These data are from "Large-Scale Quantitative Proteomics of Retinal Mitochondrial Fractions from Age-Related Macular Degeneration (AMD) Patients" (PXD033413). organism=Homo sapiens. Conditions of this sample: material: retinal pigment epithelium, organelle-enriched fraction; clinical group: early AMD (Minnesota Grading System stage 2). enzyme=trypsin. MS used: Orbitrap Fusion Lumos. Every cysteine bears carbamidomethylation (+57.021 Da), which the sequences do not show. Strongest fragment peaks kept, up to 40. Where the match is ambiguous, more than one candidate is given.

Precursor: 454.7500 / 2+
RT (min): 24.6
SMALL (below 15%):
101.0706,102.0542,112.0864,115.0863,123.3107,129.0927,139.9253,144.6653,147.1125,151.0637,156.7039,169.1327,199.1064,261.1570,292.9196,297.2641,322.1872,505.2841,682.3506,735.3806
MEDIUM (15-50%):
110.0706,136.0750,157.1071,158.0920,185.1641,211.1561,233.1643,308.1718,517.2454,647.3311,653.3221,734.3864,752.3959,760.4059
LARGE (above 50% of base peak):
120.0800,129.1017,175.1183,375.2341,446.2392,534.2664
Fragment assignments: [(175.12, "y1+"), (375.23, "y3+"), (653.32, "y5+"), (752.40, "y6+"), (534.27, "b4+"), (734.39, "b6+"), (157.11, "y1-H2O+"), (158.09, "y1-NH3+"), (517.25, "b4-NH3+"), (446.24, "parent-NH3++"), (112.09, "R-NH3 immonium"), (136.08, "Y immonium")]
Peptide call: RVYDISR (95%)
Error: -2.3 ppm
Share of listed intensity explained: 47%
Cleavages seen: 4 of 6
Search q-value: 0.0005
Protein's organism: Homo sapiens
Observed mass: 907.485 Da
Order taken from the database: Y3-D4, I5-S6